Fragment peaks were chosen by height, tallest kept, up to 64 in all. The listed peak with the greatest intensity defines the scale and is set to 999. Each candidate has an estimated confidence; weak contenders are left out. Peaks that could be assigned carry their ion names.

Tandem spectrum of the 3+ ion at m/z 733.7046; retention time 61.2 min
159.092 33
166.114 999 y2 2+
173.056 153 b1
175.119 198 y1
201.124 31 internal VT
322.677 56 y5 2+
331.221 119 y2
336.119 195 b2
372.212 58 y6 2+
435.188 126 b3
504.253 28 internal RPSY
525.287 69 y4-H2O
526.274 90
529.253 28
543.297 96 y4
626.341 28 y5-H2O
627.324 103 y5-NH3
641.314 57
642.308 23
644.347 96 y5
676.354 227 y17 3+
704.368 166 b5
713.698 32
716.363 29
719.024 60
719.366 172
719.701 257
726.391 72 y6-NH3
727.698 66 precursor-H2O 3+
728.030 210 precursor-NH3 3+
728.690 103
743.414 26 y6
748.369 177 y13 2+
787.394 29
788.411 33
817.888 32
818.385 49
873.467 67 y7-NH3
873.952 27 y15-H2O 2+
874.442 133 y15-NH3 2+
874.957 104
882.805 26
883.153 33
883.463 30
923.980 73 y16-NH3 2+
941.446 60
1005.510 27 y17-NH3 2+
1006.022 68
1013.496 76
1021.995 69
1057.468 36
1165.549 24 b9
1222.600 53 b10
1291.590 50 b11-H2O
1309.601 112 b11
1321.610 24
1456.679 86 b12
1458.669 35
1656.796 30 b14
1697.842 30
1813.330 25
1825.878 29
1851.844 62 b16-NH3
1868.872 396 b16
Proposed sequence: (carb)-EYVLRPSYNGSFVTPDRR, 99%
Modifications: carbamylation on the N-terminus
Elemental formula: C97H147N29O30
Calculated mass: 2198.0869 Da
Error: +2.3 ppm
Matched intensity: 73%
From protein: E3 ubiquitin-protein ligase Topors (TOPORS, Q9NS56)
Observed mass: 2198.092 Da

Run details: Biological source: Homo sapiens. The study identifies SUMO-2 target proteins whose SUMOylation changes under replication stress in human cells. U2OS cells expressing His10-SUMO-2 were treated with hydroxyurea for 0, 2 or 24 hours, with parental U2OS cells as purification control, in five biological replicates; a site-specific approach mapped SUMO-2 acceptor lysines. The sample: strain: U2OS; treatment: hydroxyurea; time: 2 h; extract: His10-SUMO-2 conjugate purification (denaturing). Peptides were produced with trypsin as the protease. Spectra were acquired by HCD fragmentation.